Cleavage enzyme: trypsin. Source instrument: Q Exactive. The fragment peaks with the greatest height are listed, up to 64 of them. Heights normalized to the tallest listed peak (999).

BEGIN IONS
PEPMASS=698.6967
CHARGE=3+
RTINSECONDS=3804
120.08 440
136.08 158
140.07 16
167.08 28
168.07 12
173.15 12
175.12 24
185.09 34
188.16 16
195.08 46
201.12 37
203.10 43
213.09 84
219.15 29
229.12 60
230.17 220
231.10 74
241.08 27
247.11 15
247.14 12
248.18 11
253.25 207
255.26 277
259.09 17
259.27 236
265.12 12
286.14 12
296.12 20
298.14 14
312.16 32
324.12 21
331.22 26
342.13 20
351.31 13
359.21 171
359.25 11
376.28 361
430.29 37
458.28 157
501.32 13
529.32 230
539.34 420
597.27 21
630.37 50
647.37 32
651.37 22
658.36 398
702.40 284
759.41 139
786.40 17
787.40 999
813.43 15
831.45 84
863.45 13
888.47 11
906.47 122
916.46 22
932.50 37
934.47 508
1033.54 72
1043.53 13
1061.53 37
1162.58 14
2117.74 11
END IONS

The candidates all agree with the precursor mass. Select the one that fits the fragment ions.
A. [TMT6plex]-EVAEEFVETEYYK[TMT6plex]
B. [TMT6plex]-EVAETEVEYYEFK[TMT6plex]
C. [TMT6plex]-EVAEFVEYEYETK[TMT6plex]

(A)
How many b and y ions does each candidate match? 14 for A, 6 for B and 7 for C.

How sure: 99%
Peaks accounted for: 376.28 [y1], 539.34 [y2], 702.40 [y3], 831.45 [y4], 932.50 [y5], 1061.53 [y6], 359.21 [b1], 458.28 [b2], 529.32 [b3], 658.36 [b4], 787.40 [b5], 934.47 [b6], 1033.54 [b7], 1162.58 [b8], 359.25 [y1-NH3], 813.43 [y4-H2O], 1043.53 [y6-H2O], 916.46 [b6-H2O], 331.22 [a1], 430.29 [a2], 501.32 [a3], 630.37 [a4], 759.41 [a5], 906.47 [a6], 201.12 [internal VE-CO], 203.10 [internal ET-CO], 213.09 [internal ET-H2O], 219.15 [internal FV-CO], 229.12 [internal VE], 231.10 [internal ET], 241.08 [internal EE-H2O], 247.14 [internal FV], 259.09 [internal EE], 120.08 [imm F], 136.08 [imm Y], 230.17 [tag ion]